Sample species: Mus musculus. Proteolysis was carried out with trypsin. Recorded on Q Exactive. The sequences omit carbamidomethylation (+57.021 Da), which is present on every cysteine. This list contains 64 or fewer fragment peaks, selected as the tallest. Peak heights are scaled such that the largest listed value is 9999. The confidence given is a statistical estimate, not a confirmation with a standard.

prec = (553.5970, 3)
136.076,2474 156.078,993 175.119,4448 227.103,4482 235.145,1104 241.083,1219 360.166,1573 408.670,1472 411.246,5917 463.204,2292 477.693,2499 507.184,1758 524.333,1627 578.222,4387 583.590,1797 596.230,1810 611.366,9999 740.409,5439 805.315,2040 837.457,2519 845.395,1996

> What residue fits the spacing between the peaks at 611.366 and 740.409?
A gap of 129.043 fits glutamate (E), residue mass 129.043.

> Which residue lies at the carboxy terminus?
R (arginine).

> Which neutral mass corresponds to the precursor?
Evaluating 3 × (m/z − 1.00728) gives 1657.769 Da.

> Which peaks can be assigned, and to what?
175.119: y1; 227.103: PE internal; 241.083: b2-H2O; 411.246: y3; 507.184: b4-H2O; 524.333: y4; 578.222: b5-H2O; 596.230: b5; 611.366: y5; 740.409: y6; 837.457: y7

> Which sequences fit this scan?
1. EEEHAPEPESIVHR: 99%

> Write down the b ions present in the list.
b5.

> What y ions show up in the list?
y1, y3, y4, y5, y6 and y7.